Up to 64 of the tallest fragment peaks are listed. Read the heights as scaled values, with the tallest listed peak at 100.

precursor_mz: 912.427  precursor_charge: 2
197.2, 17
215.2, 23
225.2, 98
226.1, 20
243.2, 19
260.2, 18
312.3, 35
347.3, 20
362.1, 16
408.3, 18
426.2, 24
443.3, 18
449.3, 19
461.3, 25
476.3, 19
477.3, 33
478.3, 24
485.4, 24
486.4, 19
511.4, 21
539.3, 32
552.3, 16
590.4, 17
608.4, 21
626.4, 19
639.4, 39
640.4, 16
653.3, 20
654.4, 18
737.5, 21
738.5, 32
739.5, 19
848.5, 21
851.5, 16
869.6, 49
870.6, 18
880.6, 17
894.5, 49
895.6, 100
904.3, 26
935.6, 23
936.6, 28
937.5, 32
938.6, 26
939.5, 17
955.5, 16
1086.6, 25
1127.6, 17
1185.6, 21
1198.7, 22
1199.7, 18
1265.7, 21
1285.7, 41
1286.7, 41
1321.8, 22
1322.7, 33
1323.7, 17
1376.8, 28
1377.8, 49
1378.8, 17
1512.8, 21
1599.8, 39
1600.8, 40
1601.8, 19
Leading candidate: SHSNLSAEEMVYESLK
Confidence: 0.99
PTMs: none
Molecular formula: C77H122N20O29S
Theoretical neutral mass: 1822.8407 Da
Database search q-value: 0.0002
Measured neutral mass: 1822.839 Da
Explained peaks:
b2	225.2
y7	869.6
y11 iso1	1286.7
y11	1285.7
y14 iso1	1600.8
y14	1599.8
y5	639.4
b3	312.3
b5	539.3
b9-H2O	937.5
y6	738.5
b10	1086.6
b4	426.2
y10	1198.7
a5	511.4
y13	1512.8
b6-H2O	608.4
b11	1185.6
y3	347.3
b6	626.4
y4	476.3
y2-NH3	243.2
y6 iso1	739.5
y2	260.2
y10 iso1	1199.7
y7 iso1	870.6
b4-H2O	408.3
a2	197.2
y9	1127.6
y7-H2O	851.5
b9	955.5
y5 iso1	640.4

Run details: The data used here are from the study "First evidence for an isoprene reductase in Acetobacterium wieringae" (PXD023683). The sample: organism: enrichment culture (Acetobacterium wieringae and Comamonas sp.); material: cells; medium: H2/bicarbonate minimal medium; treatment: no isoprene; time: 10 days. The sample was digested using trypsin. The instrument was Orbitrap Fusion Lumos, and the fragmentation method was HCD. MS2 resolution: low (0.5 m/z tolerance).